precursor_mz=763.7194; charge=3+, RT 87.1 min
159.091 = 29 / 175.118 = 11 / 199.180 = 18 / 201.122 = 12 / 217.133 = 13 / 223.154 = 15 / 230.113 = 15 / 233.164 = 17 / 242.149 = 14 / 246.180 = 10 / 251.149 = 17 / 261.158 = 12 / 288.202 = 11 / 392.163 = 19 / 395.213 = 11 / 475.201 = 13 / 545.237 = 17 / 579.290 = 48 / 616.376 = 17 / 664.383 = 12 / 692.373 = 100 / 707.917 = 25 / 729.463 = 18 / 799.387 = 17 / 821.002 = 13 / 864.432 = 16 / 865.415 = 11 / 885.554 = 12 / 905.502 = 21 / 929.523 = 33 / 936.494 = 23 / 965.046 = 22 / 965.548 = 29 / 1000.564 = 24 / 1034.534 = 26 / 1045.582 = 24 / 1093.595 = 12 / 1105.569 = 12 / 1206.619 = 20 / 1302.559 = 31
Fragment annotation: a2 (223.154) | y2 (246.180) | b2 (251.149) | int PFM[Oxidation] (392.163) | b7^2 (395.213) | b5 (579.290) | b6 (692.373) | b14^2 (799.387) | y8 (905.502) | b8 (936.494) | y9 (1034.534) | y10 (1105.569) | y11 (1206.619)
Ranking:
1. HIAQELPFM[Oxidation]TAENVIMAMVK (98%)
PTMs: oxidation on M9; Formula: C101H165N25O29S3; Monoisotopic mass: 2288.1367 Da; Mass error: -0.2 ppm; Matched intensity: 41%; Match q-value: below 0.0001; Protein's organism: Nasonia vitripennis

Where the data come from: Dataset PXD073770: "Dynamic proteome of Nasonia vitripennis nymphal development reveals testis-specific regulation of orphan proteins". Sample from Nasonia vitripennis. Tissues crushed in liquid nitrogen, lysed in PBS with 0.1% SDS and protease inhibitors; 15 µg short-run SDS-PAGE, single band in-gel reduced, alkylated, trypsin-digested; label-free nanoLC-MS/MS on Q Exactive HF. Enzymatic digestion was performed using trypsin. Spectra from Q Exactive HF.